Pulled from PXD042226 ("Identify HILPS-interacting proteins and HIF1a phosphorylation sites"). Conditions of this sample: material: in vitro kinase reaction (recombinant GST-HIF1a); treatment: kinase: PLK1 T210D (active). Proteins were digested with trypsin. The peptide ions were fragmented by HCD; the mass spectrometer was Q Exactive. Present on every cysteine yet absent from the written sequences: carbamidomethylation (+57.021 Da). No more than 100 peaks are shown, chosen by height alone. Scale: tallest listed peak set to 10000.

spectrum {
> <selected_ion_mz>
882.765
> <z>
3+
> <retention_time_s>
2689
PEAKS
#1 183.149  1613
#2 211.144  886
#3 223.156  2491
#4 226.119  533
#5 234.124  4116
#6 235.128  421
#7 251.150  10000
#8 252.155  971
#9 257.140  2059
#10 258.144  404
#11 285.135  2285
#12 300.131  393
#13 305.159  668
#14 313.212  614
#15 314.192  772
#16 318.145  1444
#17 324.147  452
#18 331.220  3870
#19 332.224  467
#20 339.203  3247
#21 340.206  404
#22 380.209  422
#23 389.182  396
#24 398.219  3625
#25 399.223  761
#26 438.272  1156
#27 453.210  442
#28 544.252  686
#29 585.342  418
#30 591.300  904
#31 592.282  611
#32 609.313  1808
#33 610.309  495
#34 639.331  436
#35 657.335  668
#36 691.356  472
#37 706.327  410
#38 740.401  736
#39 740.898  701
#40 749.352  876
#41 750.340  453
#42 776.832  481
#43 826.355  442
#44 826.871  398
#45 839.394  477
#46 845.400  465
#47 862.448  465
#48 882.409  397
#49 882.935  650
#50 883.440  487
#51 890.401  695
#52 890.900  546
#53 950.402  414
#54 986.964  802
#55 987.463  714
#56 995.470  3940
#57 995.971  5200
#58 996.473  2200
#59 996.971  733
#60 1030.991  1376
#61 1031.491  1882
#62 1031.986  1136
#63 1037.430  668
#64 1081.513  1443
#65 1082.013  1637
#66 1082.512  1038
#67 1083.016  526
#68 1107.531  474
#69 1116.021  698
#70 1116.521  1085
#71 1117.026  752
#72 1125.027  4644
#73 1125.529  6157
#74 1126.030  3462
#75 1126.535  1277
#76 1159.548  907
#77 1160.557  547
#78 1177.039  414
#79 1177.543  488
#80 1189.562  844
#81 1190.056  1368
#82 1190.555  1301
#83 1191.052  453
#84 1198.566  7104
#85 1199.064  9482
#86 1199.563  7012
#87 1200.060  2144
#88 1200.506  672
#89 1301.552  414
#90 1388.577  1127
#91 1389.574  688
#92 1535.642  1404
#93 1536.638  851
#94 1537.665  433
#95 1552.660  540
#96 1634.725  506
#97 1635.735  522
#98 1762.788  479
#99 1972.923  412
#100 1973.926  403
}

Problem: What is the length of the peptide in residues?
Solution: 22 amino acid residues.

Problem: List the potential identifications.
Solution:
1. IHFSTAPIQVFSTYSNEDYDRR | 99%

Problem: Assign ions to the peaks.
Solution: 251.150 b2; 1199.064 y20^2 isotope; 1198.566 y20^2; 1199.563 y20^2 2nd isotope; 1125.529 y19^2 isotope; 995.971 y16^2 isotope; 1125.027 y19^2; 234.124 b4-H2O^2; 995.470 y16^2; 331.220 y2; 398.219 b3; 1126.030 y19^2 2nd isotope; 339.203 int PIQ; 223.156 a2; 285.135 int HF; 996.473 y16^2 2nd isotope; 1200.060 y20^2 3rd isotope; 257.140 int HF-CO; 1031.491 y17^2 isotope; 609.313 y4; 1082.013 y18^2 isotope; 183.149 int PI-CO; 1081.513 y18^2; 1535.642 y12-NH3; 1030.991 y17^2; 1190.056 y20-NH3^2; 1190.555 y20-NH3^2 isotope; 1126.535 y19^2 3rd isotope; 438.272 int PIQV; 1031.986 y17^2 2nd isotope; 1388.577 y11-NH3; 1116.521 y19-NH3^2; 1082.512 y18^2 2nd isotope; 252.155 b2 isotope; 591.300 y4-H2O; 211.144 int PI; 1536.638 y12-NH3 isotope; 1189.562 y20-H2O^2; 986.964 y16-NH3^2; 314.192 y2-NH3; 399.223 b3 isotope; 1117.026 y19-NH3^2 isotope; 996.971 y16^2 3rd isotope; 987.463 y16-NH3^2 isotope; 1116.021 y19-H2O^2; 890.401 y14^2; 1389.574 y11-NH3 isotope; 305.159 y4^2; 657.335 b6; 1037.430 y8-NH3; 313.212 y2-H2O; 592.282 y4-NH3; 890.900 y14^2 isotope; 1552.660 y12; 1083.016 y18^2 3rd isotope; 776.832 y12^2; 332.224 y2 isotope; 1191.052 y20-NH3^2 2nd isotope; 639.331 b6-H2O; 380.209 b3-H2O; 585.342 int PIQVF; 1301.552 y10-NH3; 950.402 y7-NH3; 706.327 y5-H2O; 258.144 int HF-CO isotope; 340.206 int PIQ isotope

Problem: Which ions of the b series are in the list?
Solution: b2, b3 and b6.

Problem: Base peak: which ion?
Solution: At m/z 251.150: b2, corresponding to the first 2 residues (IH), charge 1+.

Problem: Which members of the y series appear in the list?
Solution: y2, y4, y12, y14, y16, y17, y18, y19 and y20.

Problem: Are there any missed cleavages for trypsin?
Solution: No cut occurred after R21, so the count is 1.